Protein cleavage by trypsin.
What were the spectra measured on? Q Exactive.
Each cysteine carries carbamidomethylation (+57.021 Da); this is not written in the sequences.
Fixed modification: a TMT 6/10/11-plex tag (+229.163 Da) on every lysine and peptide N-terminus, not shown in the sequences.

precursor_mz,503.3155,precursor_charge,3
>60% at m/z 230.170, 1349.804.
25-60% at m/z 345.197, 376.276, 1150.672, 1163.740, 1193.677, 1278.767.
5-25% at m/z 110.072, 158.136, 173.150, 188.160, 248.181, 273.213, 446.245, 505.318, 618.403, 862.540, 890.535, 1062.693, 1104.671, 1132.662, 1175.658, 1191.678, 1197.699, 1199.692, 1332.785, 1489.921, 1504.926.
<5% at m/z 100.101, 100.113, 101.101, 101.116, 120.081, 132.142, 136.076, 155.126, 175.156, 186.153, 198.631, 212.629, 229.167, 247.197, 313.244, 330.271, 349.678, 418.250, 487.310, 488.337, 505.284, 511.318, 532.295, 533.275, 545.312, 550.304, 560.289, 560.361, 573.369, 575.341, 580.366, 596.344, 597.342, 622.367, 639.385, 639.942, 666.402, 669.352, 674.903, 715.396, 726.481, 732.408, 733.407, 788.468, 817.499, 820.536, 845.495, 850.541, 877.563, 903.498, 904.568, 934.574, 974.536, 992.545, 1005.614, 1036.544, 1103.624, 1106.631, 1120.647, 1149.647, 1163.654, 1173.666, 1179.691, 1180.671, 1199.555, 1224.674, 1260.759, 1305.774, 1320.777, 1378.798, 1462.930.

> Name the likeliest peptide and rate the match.
* DTSKLEK [near certain]

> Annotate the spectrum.
intact tag: 230.170
y(6): 1163.740
b(1): 345.197
y(1): 376.276
y(3): 618.403
y(2): 505.318
b(6): 1132.662
y(5): 1062.693
b(4): 890.535
b(2): 446.245
a(4): 862.540
a(6): 1104.671
a(2): 418.250
b(3): 533.275
y(2)-H2O: 487.310
y(6)-H2O(2+): 573.369
y(4)(2+): 488.337
a(3): 505.284

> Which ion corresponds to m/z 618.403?
The peak at m/z 618.403 is y(3): the last 3 residues (LEK), charge 1+.

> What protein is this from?
Asparagine--tRNA ligase (asnS, P67571), residues 263 to 269.

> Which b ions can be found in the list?
b1, b2, b3, b4 and b6.

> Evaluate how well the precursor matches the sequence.
Against the calculated m/z of 503.3148, the error is +1.4 ppm.